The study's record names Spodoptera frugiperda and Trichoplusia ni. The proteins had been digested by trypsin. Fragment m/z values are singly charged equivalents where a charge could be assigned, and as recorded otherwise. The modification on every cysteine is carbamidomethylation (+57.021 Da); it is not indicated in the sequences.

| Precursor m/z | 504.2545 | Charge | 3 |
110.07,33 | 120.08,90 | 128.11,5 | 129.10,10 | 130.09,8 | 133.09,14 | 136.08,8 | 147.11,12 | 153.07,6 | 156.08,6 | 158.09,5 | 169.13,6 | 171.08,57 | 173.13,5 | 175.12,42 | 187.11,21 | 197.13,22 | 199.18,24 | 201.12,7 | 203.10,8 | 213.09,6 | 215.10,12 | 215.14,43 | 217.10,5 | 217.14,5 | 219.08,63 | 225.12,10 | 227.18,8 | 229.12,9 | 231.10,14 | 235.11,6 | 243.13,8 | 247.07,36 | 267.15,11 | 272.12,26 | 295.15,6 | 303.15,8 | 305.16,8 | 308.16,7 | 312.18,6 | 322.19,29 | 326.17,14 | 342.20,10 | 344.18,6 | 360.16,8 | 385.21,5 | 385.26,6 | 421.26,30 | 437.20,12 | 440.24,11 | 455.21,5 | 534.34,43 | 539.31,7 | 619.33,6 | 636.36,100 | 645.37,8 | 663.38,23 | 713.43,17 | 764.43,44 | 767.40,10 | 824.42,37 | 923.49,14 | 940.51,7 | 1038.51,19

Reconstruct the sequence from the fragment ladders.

The precursor sits at m/z 504.2545 with charge 3+, so the neutral mass is 1509.742 Da.

y series, read from the C-terminus, beginning at water plus a proton (19.018):
y1 175.12: +156.10 = R
y2 312.18: +137.06 = H
y3 440.24: +128.06 = Q
y4 539.31: +99.07 = V
y5 636.36: +97.05 = P
y6 767.40: +131.04 = M
y7 824.42: +57.02 = G
y8 923.49: +99.07 = V
y9 1038.51: +115.02 = D
Last y ion to MH+: 472.24 = a gap (residues unknown)

b series read N-terminus first; origin at a proton (1.007):
b2 247.07: +246.06 = a gap (could be D + M, in either order)
b3 360.16: +113.09 = L/I

From b 360.16, y 1038.51 and the neutral mass: 113.09 = L/I

Reading, N- to C-terminus: <gap 246.06>LLDVGMPVQHR (unresolved stretches are given as masses). Each L may be isoleucine.

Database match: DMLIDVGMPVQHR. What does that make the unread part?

Gap 246.06 -> DM (246.067)
Peptide mass: 1509.743 Da (calculated).

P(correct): 99%
Ions assigned:
110.07: imm H
158.09: y1-NH3
175.12: y1
219.08: a2
247.07: b2
272.12: internal DVG
295.15: y2-NH3
312.18: y2
342.20: internal LID
360.16: b3
385.21: internal IDVG
440.24: y3
539.31: y4
619.33: y5-NH3
636.36: y5
767.40: y6
824.42: y7
923.49: y8
1038.51: y9